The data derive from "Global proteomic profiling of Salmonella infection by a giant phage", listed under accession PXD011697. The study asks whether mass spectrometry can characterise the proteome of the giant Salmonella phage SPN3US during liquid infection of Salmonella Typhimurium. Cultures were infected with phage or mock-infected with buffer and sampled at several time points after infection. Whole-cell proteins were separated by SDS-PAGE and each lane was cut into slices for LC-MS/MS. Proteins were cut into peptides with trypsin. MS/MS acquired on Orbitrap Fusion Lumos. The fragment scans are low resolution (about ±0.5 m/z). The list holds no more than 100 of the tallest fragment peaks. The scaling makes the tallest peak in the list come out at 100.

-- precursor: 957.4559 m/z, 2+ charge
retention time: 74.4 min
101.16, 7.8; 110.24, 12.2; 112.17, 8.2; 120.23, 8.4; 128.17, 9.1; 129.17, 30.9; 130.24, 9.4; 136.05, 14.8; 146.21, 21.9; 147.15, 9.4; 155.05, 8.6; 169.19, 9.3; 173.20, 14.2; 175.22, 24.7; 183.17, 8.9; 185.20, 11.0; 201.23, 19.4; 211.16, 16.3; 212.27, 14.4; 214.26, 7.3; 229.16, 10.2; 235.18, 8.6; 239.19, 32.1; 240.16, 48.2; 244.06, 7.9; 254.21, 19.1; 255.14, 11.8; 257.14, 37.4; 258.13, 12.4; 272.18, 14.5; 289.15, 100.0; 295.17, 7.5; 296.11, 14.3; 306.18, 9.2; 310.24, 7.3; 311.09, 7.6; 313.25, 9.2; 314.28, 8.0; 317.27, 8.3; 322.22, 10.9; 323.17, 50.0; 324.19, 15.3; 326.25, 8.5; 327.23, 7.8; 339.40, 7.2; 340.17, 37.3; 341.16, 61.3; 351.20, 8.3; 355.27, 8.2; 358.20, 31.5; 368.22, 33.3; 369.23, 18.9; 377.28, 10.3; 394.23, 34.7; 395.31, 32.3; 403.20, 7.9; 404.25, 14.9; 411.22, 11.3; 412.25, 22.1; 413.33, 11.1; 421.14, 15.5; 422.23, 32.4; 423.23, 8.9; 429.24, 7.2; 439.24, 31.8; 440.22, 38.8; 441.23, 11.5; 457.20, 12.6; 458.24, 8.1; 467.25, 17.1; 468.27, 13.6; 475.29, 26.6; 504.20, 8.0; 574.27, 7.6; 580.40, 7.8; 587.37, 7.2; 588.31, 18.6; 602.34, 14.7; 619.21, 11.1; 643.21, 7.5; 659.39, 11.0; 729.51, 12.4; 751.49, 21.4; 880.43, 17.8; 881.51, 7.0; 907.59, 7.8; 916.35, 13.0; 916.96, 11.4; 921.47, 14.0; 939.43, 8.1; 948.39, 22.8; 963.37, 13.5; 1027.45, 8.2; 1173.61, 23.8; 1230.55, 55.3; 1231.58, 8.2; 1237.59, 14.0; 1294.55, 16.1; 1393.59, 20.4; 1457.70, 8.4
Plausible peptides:
* QQTVYGPLM(ox)EYIADNR 99%
Theoretical neutral mass: 1912.8989 Da
Precursor error: -0.9 ppm
Matched intensity: 43%
Bonds covered: 13 of 15
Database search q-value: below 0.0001
Precursor neutral mass: 1912.897 Da
Residues whose order the peaks leave open: P7-L8
Explained peaks:
101.16 a1
136.05 immonium Y
175.22 y1
229.16 a2
239.19 b2-H2O
240.16 b2-NH3
257.14 b2
272.18 y2-NH3
289.15 y2
340.17 b3-H2O
341.16 b3-NH3
358.20 b3
404.25 y3
429.24 a4
439.24 b4-H2O
440.22 b4-NH3
441.23 b4-NH3 M+1
457.20 b4
475.29 y4
588.31 y5
602.34 b5-H2O
659.39 b6-H2O
729.51 y12++
751.49 y6
880.43 y7
881.51 y7 M+1
948.39 p-H2O++
1027.45 y8
1237.59 y10
1294.55 y11
1457.70 y12